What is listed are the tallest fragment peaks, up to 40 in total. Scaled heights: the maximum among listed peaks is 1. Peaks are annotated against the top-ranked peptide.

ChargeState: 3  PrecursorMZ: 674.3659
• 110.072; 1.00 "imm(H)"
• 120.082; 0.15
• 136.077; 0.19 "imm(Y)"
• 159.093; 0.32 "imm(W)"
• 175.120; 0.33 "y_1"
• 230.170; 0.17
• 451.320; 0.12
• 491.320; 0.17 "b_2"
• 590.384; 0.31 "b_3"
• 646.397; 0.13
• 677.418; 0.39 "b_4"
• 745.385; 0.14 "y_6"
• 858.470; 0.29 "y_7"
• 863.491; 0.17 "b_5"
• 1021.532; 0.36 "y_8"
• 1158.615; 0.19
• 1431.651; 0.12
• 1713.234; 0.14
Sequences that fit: {"(tmtpro)-SVVSWHYLVNEIDR": "firm"}
Theoretical neutral mass: 2020.0703 Da; Mass error: +2.8 ppm; Share of listed intensity explained: 78%; Bonds covered: 8 of 13; From protein: Dystonin (Dst, Q91ZU6)

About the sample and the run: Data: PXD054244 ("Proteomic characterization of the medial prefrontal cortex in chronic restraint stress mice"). Organism of origin: Mus musculus. Sample conditions: material: medial prefrontal cortex. Digestion enzyme: trypsin. Measurements were performed with Orbitrap Fusion Lumos as the instrument.